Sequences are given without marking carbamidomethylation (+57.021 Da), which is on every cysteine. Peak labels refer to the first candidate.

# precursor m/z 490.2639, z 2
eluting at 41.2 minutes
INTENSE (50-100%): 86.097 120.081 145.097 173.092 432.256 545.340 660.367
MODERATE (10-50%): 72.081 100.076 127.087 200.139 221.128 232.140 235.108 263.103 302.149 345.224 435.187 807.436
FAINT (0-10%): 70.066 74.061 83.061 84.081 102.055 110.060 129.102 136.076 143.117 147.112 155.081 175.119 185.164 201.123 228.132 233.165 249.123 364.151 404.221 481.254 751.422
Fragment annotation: immonium F at 120.08; y4 at 432.26; y6 at 660.37; y5 at 545.34; a2 at 145.10; b2 at 173.09; immonium L/I at 86.10; y7 at 807.44; internal FD at 263.10; internal TF-CO at 221.13; y3 at 345.22; y2 at 232.14; b4 at 435.19; b3-H2O at 302.15; internal FD-CO at 235.11; y1 at 175.12; internal TFD at 364.15; internal TF at 249.12; internal IS at 201.12; b2-H2O at 155.08; y7^2 at 404.22; immonium T at 74.06; p-H2O^2 at 481.25
Candidate: ATFDISIGR
Confidence: 0.99
Close rivals: none found
Modified residues: none
Calculated monoisotopic mass: 978.5134 Da
Precursor mass error: -0.2 ppm
Backbone bonds with an ion: 7 of 8
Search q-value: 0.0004
Residues whose order the peaks leave open: A1-T2

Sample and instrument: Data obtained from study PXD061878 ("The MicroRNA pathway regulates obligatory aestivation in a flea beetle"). Taxonomy: Psylliodes chrysocephalus. The sample: material: whole body, adult females (pool of 4). Proteins were cut into peptides with trypsin. Tandem mass spectra were obtained on Q Exactive by means of HCD fragmentation.